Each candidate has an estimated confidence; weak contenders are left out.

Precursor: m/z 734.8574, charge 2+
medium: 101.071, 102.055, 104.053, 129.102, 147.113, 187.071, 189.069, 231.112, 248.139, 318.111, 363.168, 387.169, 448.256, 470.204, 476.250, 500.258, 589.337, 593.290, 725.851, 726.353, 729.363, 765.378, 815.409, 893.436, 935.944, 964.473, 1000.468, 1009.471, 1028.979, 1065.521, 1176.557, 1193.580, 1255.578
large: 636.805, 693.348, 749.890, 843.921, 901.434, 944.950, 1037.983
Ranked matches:
  QFQTAQENFVEK - 99%
Modifications: none | Formula: C65H97N17O22 | Calculated monoisotopic mass: 1467.6994 Da | Precursor error: +0.6 ppm | Explained intensity: 16% | Protein: L-fucose transporter (Amuc_1833, B2UN40) | Organism: Akkermansia muciniphila | Order taken from the database: Q1-Q3, E7-E11
Peak annotations: 101.071 a1, 102.055 imm E, 129.102 y1-H2O, 147.113 y1, 248.139 a2, 387.169 b3-NH3, 725.851 precursor-H2O(2+), 726.353 precursor-H2O(2+) M+1, 765.378 y6, 893.436 y7, 964.473 y8, 1065.521 y9, 1176.557 y10-NH3

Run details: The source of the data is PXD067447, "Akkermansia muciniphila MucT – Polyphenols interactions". Taxon: Akkermansia muciniphila ATCC BAA-835. Cleavage enzyme: trypsin. Fragment spectra were generated by HCD and measured on Orbitrap Exploris 480.